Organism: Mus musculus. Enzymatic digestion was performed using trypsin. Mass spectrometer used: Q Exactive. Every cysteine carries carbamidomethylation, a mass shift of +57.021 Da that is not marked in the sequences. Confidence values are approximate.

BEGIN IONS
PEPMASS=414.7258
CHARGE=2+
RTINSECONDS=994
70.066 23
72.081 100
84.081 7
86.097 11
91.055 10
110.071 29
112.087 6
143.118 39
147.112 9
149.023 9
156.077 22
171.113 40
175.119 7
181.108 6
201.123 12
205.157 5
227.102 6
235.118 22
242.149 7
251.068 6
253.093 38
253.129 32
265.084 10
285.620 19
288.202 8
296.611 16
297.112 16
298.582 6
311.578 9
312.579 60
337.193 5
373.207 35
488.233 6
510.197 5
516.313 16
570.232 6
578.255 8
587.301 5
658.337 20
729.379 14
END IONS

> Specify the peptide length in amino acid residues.
A total of 8 residues.

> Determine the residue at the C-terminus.
Residue: lysine (K).

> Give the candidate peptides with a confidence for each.
VAAVDPEK
Assignment confidence: almost certain, 99%

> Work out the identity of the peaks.
Imm-P = 70.066, Imm-V = 72.081, Imm-K-17 = 84.081, a2 = 143.118, y1 = 147.112, b2 = 171.113, internal PE = 227.102, b3 = 242.149, y3 = 373.207, y4 = 488.233, y5 = 587.301, y6 = 658.337, y7 = 729.379

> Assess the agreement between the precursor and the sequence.
Error in ppm: -2.2 (calculated m/z 414.7267).

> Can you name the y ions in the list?
y1, y3, y4, y5, y6 and y7.